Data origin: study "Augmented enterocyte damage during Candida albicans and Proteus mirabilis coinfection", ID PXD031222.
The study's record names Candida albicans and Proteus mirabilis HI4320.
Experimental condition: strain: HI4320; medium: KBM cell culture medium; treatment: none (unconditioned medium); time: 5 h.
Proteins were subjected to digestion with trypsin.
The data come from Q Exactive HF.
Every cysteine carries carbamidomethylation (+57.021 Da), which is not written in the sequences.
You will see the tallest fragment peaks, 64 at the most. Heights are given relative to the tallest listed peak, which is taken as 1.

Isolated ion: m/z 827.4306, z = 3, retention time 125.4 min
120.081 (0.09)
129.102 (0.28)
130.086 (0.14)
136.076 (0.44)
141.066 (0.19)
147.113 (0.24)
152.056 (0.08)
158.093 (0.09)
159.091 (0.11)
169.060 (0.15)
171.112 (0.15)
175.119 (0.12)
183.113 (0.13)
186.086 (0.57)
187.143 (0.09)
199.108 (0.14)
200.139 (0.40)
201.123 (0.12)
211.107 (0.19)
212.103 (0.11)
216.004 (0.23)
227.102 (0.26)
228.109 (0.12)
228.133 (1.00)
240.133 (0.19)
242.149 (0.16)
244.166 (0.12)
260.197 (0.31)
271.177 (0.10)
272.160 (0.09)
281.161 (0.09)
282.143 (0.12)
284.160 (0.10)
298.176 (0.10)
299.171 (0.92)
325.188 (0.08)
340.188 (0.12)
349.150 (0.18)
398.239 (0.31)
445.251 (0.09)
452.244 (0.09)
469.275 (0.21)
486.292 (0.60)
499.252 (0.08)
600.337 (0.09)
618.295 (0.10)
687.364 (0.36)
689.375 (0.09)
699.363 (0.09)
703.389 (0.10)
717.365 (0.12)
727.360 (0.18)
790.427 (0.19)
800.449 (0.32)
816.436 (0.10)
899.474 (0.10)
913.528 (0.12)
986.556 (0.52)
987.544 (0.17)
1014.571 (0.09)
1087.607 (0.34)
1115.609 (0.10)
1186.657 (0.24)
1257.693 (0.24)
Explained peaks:
y1 +K	147.113
y2 +L	260.197
y4 +PE	486.292
y5 +N	600.337
y6 +S	687.364
y7 +L	800.449
y8 +I	913.528
y9 +T	1014.571
y10 +T	1115.609
b2 +AN	186.086
b3 +Y	349.150
y1-18	129.102
y1-17	130.086
y4-17	469.275
b2-17	169.060
a2	158.093
int(PEL)	340.188
Y immonium	136.076
Putative IDs:
#1 ANYSNPPAHGASVVTTILSNPELK, 0.90
PTMs: none
Formula: C109H174N30O36
Matched intensity: 34%
Bonds covered: 11 of 23
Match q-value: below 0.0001
Protein: Aminotransferase (aspC, B4EVB7)
Location: 281-304
Probable second peptide in the scan: NLAVAVTPVSSQLDLK (2+), giving b2 228.133, b3 299.171, b4 398.239, y7 790.427, y11 1186.657, y12 1257.693